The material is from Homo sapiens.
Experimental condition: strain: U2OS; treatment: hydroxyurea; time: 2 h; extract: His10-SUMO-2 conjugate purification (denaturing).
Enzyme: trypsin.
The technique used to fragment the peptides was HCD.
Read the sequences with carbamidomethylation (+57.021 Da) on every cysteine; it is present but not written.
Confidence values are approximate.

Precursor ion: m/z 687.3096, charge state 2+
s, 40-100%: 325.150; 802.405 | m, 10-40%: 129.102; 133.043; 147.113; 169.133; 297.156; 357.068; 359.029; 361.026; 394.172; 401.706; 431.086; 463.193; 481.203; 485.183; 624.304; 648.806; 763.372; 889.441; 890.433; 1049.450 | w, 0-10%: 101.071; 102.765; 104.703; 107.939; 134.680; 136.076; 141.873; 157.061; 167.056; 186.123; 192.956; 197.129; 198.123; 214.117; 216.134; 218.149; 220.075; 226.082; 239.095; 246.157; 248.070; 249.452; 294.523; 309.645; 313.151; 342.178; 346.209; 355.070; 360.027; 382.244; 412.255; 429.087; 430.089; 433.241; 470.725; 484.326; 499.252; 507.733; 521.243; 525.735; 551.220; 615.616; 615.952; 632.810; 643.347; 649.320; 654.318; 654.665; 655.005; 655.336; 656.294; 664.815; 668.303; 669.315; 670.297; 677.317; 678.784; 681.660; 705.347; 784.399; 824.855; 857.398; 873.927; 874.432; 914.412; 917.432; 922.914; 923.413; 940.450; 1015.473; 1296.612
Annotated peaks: 802.405: y9, 325.150: b3, 889.441: y10, 129.102: y1-H2O, 297.156: a3, 133.043: imm(C(cam)), 147.113: y1, 401.706: y9^2, 485.183: b4, 705.347: y8, 218.149: y2, 226.082: b2, 433.241: y5, 346.209: y4, 784.399: y9-H2O, 101.071: imm(Q)
Peptide: [Gln->pyro-Glu]-QNVCSPGSQSGAAK
Estimated probability: 99%
Modifications: cyclisation to pyroglutamate on the N-terminus | Formula: C54H88N18O22S | Monoisotopic mass: 1372.6041 Da | Share of listed intensity explained: 45% | Bonds covered: 9 of 13 | Taxon: Homo sapiens | Precursor neutral mass: 1372.605 Da | Order not shown by the fragments: Q1-N2, G7-Q9, G11-A12